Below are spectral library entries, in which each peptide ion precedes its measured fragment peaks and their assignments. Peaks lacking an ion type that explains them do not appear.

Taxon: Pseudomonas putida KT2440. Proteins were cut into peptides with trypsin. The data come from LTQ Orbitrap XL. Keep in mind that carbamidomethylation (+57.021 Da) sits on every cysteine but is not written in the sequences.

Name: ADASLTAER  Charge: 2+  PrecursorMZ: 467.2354
86.097:84 imm. L/I
159.076:56 a2+
175.119:42 y1+
187.071:100 b2+
258.108:7 b3+
375.198:8 y3+
476.247:96 y4+
589.328:67 y5+
676.360:69 y6+
747.391:83 y7+
Est. probability: 99%

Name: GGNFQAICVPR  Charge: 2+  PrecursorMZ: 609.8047
86.097:22 imm. L/I
87.056:36 a2+
115.050:8 b2+
120.080:22 imm. F
175.119:3 y1+
229.093:51 b3+
272.171:47 y2+
276.134:3 FQ internal
348.165:20 a4+
371.238:10 y3+
376.161:18 b4+
487.191:6 b5-NH3+
531.269:52 y4+
558.230:3 b6-NH3+
644.354:50 y5+
715.389:100 y6+
826.418:3 y7-NH3+
843.445:60 y7+
990.513:7 y8+
Est. probability: 99%

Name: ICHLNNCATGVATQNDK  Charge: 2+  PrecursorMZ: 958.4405
262.138:6 y2+
376.184:34 y3+
411.180:100 b3+
524.262:33 b4+
605.286:42 y5+
638.309:6 b5+
676.324:62 y6+
821.884:95 y15++
832.411:16 y8+
933.462:7 y9+
949.437:7 precursor-H2O++
949.932:58 precursor-NH3++
1164.531:13 y11+
1240.550:36 b11+
1278.576:22 y12+
1311.588:7 b12+
1392.621:60 y13+
1505.708:20 y14+
Est. probability: 99%

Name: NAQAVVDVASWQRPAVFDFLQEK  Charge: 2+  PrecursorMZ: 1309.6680
314.144:23 b3+
385.180:90 b4+
484.252:58 b5+
664.365:89 y5+
960.995:33 y16++
1193.616:34 y10+
1301.159:100 precursor-NH3++
1425.724:42 b13+
1750.880:36 y14+
1821.948:56 y15+
1921.006:20 y16+
1954.984:66 b18+
2036.013:41 y17+
2135.101:40 y18+
2215.146:9 b20+
Est. probability: 90%

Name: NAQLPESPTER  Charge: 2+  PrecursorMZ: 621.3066
86.097:12 imm. L/I
101.071:34 imm. Q
158.092:7 a2+
175.118:12 y1+
186.087:5 b2+
297.116:4 b3-NH3+
314.145:55 b3+
408.197:10 y7++
427.226:7 b4+
589.294:7 y5+
815.386:100 y7+
928.468:14 y8+
Est. probability: 99%